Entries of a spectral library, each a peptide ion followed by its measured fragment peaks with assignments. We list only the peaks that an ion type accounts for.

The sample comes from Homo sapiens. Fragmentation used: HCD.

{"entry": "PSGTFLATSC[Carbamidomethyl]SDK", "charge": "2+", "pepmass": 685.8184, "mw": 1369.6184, "masses": [120.082, 129.103, 130.087, 147.113, 157.098, 185.092, 224.103, 242.114, 262.141, 315.167, 325.152, 343.163, 349.175, 472.217, 509.208, 575.318, 596.237, 603.316, 697.280, 768.320, 881.403, 1028.484, 1129.536, 1186.534, 1273.583], "heights": [15, 13, 8, 30, 47, 44, 23, 28, 9, 9, 25, 34, 8, 12, 11, 12, 46, 14, 45, 100, 52, 46, 11, 47, 68], "annotation": ["imm(F)", "y1-18", "y1-17", "y1", "a2", "b2", "b3-18", "b3", "y2", "a4", "b4-18", "b4", "y3", "b5-18", "y4", "a6", "y5", "b6", "y6", "y7", "y8", "y9", "y10", "y11", "y12"]}
Estimated probability: 99%

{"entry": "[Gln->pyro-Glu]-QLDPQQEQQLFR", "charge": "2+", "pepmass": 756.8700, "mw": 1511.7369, "masses": [120.081, 158.092, 175.119, 197.128, 198.123, 226.119, 230.113, 240.097, 257.123, 258.107, 322.187, 340.149, 341.145, 354.177, 386.165, 435.271, 437.205, 454.230, 469.206, 483.220, 529.772, 530.265, 546.304, 563.330, 565.262, 578.293, 578.790, 587.304, 611.275, 644.816, 674.362, 691.388, 693.315, 739.336, 803.403, 820.430, 822.364, 930.476, 931.465, 948.489, 1059.518, 1076.550, 1078.485, 1173.599, 1191.572], "heights": [7, 2, 29, 3, 6, 65, 2, 6, 2, 2, 45, 2, 8, 24, 2, 24, 3, 8, 2, 13, 5, 8, 2, 24, 8, 2, 49, 100, 5, 8, 7, 45, 12, 5, 6, 65, 8, 7, 16, 78, 14, 12, 3, 10, 2], "annotation": ["imm(F)", "y1-17", "y1", "a2", "internal PQ-28", "internal PQ", "internal QE-28", "internal QE-18", "internal QQ", "internal QE", "y2", "b3", "internal DPQ", "internal PQQ", "internal QQE", "y3", "b4", "internal LDPQ", "internal DPQQ", "internal PQQE", "y8-18(2+)", "y8-17(2+)", "y4-17", "y4", "b5", "y9-18(2+)", "y9-17(2+)", "y9(2+)", "internal PQQEQ", "y10(2+)", "y5-17", "y5", "b6", "internal PQQEQQ", "y6-17", "y6", "b7", "y7-18", "y7-17", "y7", "y8-17", "y8", "b9", "y9", "b10"]}
Estimated probability: 90%

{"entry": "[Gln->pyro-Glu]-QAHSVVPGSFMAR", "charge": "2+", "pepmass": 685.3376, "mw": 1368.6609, "masses": [110.071, 175.119, 292.140, 320.135, 379.172, 389.156, 407.167, 478.241, 488.225, 506.236, 577.309, 585.298, 587.294, 594.301, 605.303, 668.319, 676.331, 747.361, 748.346, 765.370, 864.438, 963.506, 1050.540], "heights": [6, 3, 5, 19, 6, 12, 22, 11, 31, 30, 5, 3, 4, 2, 23, 4, 7, 1, 4, 100, 35, 13, 17], "annotation": ["imm(H)", "y1", "a3", "b3", "a4", "b4-18", "b4", "a5", "b5-18", "b5", "a6", "y11-18(2+)", "b6-18", "y11(2+)", "b6", "y6", "p-18(2+)", "y7-18", "y7-17", "y7", "y8", "y9", "y10"]}
Estimated probability: 99%

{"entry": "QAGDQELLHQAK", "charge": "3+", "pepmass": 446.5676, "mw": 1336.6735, "masses": [110.072, 129.103, 130.087, 147.114, 172.109, 173.057, 182.094, 183.078, 201.124, 218.151, 239.116, 242.138, 244.094, 251.152, 266.127, 298.681, 328.200, 329.182, 337.163, 346.211, 354.141, 355.125, 379.212, 410.739, 450.249, 465.260, 474.770, 475.264, 482.203, 483.270, 569.799, 596.356, 611.246, 709.440, 724.330, 837.416], "heights": [36, 83, 28, 29, 11, 18, 34, 44, 11, 18, 11, 23, 12, 26, 51, 14, 38, 40, 12, 36, 58, 13, 25, 15, 10, 11, 24, 48, 56, 100, 10, 66, 80, 34, 26, 13], "annotation": ["imm(H)", "y1-18", "y1-17", "y1", "a2", "internal GD", "b2-18", "b2-17", "y2-17", "y2", "b3-18", "y4(2+)", "internal DQ", "internal LH", "internal HQ", "y5(2+)", "y3-18", "y3-17", "internal HQA", "y3", "b4-18", "b4-17", "internal LHQ", "y7-18(2+)", "internal LHQA", "y4-18", "y8-18(2+)", "y8-17(2+)", "b5-18", "y4", "y10(2+)", "y5", "b6-18", "y6", "b7-18", "b8-18"]}
Estimated probability: 99%

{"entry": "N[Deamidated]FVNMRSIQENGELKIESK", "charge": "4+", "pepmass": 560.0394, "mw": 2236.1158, "masses": [120.081, 129.103, 130.087, 147.113, 214.119, 216.134, 234.145, 235.108, 263.103, 345.177, 359.229, 363.189, 452.262, 476.273, 501.262, 509.285, 587.979, 604.372, 625.993, 629.324, 659.016, 696.326, 717.451, 903.517, 938.483, 1017.556, 1146.600], "heights": [23, 16, 4, 6, 3, 4, 25, 100, 30, 5, 5, 5, 5, 11, 3, 5, 4, 8, 23, 7, 32, 16, 10, 10, 4, 6, 3], "annotation": ["imm(F)", "y1-18", "y1-17", "y1", "internal VN", "y2-18", "y2", "a2", "b2", "y3-18", "y6(2+)", "y3", "y8(2+)", "y4", "internal VNMR", "y9(2+)", "y15(3+)", "y5", "y16(3+)", "y11-17(2+)", "y17(3+)", "b12(2+)", "y6", "y8", "y16(2+)", "y9", "y10"]}
Estimated probability: 99%

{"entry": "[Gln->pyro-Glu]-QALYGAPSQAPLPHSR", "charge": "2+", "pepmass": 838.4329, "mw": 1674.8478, "masses": [136.076, 175.119, 221.093, 262.152, 295.142, 296.163, 313.152, 384.190, 399.213, 431.231, 459.225, 488.254, 496.265, 516.248, 536.294, 545.296, 559.290, 580.815, 587.286, 594.324, 609.331, 690.858, 706.402, 747.399, 777.440, 829.428, 829.924, 905.498, 970.465, 992.530, 1072.557, 1089.585, 1217.642], "heights": [14, 5, 2, 9, 5, 2, 8, 15, 1, 7, 16, 4, 46, 72, 1, 47, 4, 7, 37, 9, 13, 17, 40, 4, 20, 5, 11, 6, 18, 5, 1, 100, 12], "annotation": ["imm(Y)", "y1", "internal YG", "y2", "internal PSQ-18", "b3", "internal PSQ", "internal APSQ", "y3", "a4", "b4", "y9-17(2+)", "y4", "b5", "y10-18(2+)", "y10(2+)", "a6", "y11(2+)", "b6", "internal PSQAPL", "y12(2+)", "y13(2+)", "y6", "y14(2+)", "y7", "p-18(2+)", "p-17(2+)", "y8", "b10", "y9", "y10-17", "y10", "y12"]}
Estimated probability: 99%